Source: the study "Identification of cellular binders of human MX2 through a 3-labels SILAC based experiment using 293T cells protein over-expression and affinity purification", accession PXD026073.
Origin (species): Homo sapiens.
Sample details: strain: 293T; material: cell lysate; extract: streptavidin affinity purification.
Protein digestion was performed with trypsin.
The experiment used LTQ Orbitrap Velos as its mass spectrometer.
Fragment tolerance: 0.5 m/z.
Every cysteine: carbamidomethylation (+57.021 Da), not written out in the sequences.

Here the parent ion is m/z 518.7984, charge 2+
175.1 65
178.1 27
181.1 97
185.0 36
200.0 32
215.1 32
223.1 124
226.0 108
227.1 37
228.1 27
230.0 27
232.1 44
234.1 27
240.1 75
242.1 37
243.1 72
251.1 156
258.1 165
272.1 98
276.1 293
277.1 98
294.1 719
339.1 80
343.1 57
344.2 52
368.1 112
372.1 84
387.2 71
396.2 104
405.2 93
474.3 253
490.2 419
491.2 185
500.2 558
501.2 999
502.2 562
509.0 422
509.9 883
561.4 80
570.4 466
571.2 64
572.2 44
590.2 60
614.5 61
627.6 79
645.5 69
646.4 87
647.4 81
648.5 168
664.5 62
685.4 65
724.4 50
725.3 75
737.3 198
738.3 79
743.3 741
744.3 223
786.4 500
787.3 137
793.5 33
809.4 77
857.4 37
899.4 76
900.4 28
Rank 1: HITLYDIR[Label:13C(6)] - 99%
PTMs: a heavy SILAC label on R8; Formula: C41[13C]6H75N13O13; Precursor mass error: +1.3 ppm; Intensity explained: 39%; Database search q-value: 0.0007; Protein: Transcription elongation factor SPT6 (SUPT6H, Q7KZ85); Position in protein: 1120-1127; Organism: Homo sapiens; Neutral mass: 1035.582 Da; Order not fixed by the main ion series: L4-D6
Labelled peaks:
y1 181.1
a2 223.1
b2 251.1
y2-H2O 276.1
y2 294.1
y5++ 343.1
b6++ 372.1
precursor-H2O++ 509.9
y5 685.4
b6-H2O 725.3
b6 743.3
b6 iso1 744.3
y6 786.4
y6 iso1 787.3
y7 899.4
y7 iso1 900.4